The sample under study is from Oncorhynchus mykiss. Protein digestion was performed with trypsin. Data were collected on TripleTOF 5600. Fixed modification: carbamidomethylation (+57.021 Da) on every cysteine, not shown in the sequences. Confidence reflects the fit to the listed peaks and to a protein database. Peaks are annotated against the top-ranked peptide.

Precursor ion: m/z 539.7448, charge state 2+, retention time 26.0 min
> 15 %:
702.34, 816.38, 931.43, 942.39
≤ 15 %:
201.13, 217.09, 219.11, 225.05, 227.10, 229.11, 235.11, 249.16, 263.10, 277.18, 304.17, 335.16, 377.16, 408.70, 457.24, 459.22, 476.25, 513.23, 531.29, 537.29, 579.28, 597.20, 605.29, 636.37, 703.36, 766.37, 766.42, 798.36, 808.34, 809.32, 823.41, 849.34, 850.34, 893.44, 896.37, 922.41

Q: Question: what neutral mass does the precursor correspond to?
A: 1077.475 Da. Working: subtract the proton mass 1.00728 from the m/z, then multiply by 2.

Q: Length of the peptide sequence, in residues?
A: The peptide has 9 residues.

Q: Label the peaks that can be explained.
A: y4+ = 476.25; y5+ +E = 605.29; y6+ +P = 702.34; y7+ +N = 816.38; y7++ = 408.70; y8+ +D = 931.43; b2+ +FD = 263.10; y4-NH3+ = 459.22; y7-H2O+ = 798.36; a2+ = 235.11

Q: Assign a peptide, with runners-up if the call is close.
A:
- FDNPETAER (prob. 99%)

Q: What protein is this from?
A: RRM domain-containing protein (A0A8K9V1U0), residues 663 to 671 (shared; other genes: 10).

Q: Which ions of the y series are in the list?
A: y4, y5, y6, y7 and y8.

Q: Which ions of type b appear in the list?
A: b2.

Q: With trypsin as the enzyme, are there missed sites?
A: No missed sites.